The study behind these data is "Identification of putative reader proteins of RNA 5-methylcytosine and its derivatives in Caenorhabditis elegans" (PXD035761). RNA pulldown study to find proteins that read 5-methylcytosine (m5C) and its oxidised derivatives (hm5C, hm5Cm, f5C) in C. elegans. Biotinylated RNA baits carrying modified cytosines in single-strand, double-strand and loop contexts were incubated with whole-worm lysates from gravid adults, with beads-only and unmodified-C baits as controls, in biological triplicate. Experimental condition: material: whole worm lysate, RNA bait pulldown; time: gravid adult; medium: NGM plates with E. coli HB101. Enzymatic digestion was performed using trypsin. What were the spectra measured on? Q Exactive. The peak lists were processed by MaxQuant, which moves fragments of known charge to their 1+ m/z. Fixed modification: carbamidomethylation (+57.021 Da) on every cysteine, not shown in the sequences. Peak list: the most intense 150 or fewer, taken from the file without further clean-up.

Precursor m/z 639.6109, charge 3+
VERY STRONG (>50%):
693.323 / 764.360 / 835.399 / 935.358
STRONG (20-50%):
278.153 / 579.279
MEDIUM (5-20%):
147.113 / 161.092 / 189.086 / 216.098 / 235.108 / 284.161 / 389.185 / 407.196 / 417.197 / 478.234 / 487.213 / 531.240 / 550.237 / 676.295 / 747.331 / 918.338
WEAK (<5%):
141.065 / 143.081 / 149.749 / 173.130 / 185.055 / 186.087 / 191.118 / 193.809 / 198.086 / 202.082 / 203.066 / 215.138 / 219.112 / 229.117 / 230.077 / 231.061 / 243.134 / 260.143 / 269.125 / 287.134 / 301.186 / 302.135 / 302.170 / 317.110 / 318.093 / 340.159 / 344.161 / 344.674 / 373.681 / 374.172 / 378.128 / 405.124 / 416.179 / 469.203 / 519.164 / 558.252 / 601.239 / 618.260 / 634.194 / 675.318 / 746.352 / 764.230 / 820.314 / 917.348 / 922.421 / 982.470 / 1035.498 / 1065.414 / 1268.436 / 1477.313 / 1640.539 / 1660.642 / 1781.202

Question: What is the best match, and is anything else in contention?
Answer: TSIDNSSDDFAANTAEMK
Confidence: very high, 99%
Runners-up: n/a

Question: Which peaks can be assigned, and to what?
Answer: 764.36 y7; 835.40 y8; 693.32 y6; 935.36 b9; 278.15 y2; 579.28 y5; 189.09 b2; 284.16 b3-H2O; 389.19 y3-H2O; 161.09 a2; 478.23 y4; 676.30 y6-NH3; 147.11 y1; 417.20 b4; 747.33 y7-NH3; 918.34 b9-NH3; 407.20 y3; 216.10 int. NT; 531.24 b5; 202.08 int. NS; 982.47 y9; 917.35 b9-H2O; 405.12 int. SSDD; 191.12 int. FA-CO; 143.08 int. AA; 260.14 y2-H2O; 230.08 int. DN; 231.06 int. DD; 746.35 y7-H2O; 203.07 int. SD; 302.14 int. TAE; 186.09 int. AN; 317.11 int. DNS; 219.11 int. FA; 287.13 int. ANT; 269.13 int. ANT-H2O; 416.18 int. NTAE; 374.17 y7-NH3²⁺; 675.32 y6-H2O; 302.17 b3; 318.09 int. SDD; 378.13 int. DDF; 373.68 y7-H2O²⁺; 185.06 int. SD-H2O; 198.09 int. NT-H2O; 229.12 int. ID

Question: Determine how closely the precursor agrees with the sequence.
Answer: That is an error of +0.2 ppm, since the calculated m/z is 639.6108.

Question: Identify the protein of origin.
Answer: Probable methylcrotonoyl-CoA carboxylase beta chain, mitochondrial (mccc-2, P34385), residues 78 to 95.

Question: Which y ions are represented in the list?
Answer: y1, y2, y3, y4, y5, y6, y7, y8 and y9.